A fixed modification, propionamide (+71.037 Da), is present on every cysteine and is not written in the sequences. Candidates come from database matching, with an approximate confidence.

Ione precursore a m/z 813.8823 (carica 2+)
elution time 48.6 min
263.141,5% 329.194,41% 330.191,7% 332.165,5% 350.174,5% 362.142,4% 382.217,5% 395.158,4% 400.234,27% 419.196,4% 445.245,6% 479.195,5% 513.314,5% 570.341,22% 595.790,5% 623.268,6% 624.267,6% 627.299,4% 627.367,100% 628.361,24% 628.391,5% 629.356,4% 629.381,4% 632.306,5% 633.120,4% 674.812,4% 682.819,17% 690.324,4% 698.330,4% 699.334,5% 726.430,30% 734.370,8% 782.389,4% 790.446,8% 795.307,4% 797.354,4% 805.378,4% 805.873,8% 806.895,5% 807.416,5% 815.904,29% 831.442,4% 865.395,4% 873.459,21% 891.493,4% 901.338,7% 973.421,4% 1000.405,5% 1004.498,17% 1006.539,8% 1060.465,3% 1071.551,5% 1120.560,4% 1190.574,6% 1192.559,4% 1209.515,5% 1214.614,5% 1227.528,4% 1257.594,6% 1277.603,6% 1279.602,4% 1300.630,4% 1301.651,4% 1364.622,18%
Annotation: 329.19 (y_3) | 400.23 (y_4) | 513.31 (y_5) | 570.34 (y_6) | 627.37 (y_7) | 726.43 (y_8) | 873.46 (y_9) | 1004.50 (y_10) | 1190.57 (y_12) | 595.79 (y_12^2+) | 1277.60 (y_13) | 1364.62 (y_14) | 682.82 (y_14^2+) | 263.14 (b_2) | 350.17 (b_3) | 623.27 (b_6) | 901.34 (b_8) | 1000.41 (b_9) | 1227.53 (b_12) | 1300.63 (y_14-CH4SO) | 332.17 (b_3-H2O) | 419.20 (b_4-H2O) | 1209.52 (b_12-H2O) | 805.38 (prec-NH3^2+) | 805.87 (prec-NH3^2+ isotope)
Proposed peptide: YVSSGEMM[Oxidation]VGGLAPGR
Match confidence: 0.95
PTMs: oxidation on M8
Formula: C68H111N19O23S2
Theoretical neutral mass: 1625.7542 Da
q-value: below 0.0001
From protein: Glial fibrillary acidic protein (GFAP, P14136)
Position in protein: 14-29
Observed mass: 1625.750 Da
Order not shown by the fragments: Y1-V2, G5-E6, P14-R16

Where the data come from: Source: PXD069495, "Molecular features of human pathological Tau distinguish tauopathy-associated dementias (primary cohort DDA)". The sample material stems from Homo sapiens. The sample: material: cerebral cortex; clinical group: Alzheimer disease; extract: sarkosyl-insoluble fraction. enzyme=trypsin. Source instrument: timsTOF Pro.